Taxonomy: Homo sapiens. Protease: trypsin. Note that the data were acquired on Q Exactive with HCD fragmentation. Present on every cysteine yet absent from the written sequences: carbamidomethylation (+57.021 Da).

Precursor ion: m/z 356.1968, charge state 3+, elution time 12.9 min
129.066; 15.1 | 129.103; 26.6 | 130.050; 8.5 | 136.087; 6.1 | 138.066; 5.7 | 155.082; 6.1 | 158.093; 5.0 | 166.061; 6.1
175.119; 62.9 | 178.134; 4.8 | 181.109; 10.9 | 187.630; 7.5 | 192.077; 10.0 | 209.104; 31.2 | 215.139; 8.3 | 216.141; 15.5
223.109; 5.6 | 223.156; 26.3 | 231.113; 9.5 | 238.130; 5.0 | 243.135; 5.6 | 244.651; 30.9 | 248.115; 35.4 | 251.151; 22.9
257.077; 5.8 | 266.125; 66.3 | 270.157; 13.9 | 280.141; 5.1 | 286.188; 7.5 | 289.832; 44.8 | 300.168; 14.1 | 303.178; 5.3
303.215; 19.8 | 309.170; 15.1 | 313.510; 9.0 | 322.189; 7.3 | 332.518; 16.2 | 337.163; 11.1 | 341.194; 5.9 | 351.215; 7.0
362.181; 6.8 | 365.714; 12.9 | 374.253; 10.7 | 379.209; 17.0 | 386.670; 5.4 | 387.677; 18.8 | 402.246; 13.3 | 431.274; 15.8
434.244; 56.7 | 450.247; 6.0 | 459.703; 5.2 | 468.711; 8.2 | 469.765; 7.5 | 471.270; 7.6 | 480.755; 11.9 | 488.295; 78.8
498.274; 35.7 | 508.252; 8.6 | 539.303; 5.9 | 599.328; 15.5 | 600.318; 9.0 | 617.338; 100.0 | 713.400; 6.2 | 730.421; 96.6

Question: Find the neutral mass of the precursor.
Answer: The expression (m/z − 1.00728) × 3 evaluates to 1065.569 Da.

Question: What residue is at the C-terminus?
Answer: R, that is, arginine.

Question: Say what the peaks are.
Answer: 175.119: y1, 303.215: y2, 374.253: y3, 187.630: y3++, 431.274: y4, 216.141: y4++, 488.295: y5, 244.651: y5++, 617.338: y6, 309.170: y6++, 730.421: y7, 365.714: y7++, 434.244: y8++, 289.832: y8+++, 469.765: y9++, 313.510: y9+++, 498.274: y10++, 332.518: y10+++, 129.066: b2, 337.163: b4, 450.247: b5, 158.093: y1-NH3, 286.188: y2-NH3, 471.270: y5-NH3, 713.400: y7-NH3, 181.109: internal AH-CO, 209.104: internal AH, 215.139: internal LQ(+0.98)-CO, 223.156: internal HL-CO, 243.135: internal LQ(+0.98), 251.151: internal HL, 266.125: internal GAH, 322.189: internal AHL, 379.209: internal GAHL

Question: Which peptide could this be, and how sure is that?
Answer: AGAHLQ(+0.98)GGAKR
Match confidence: 0.99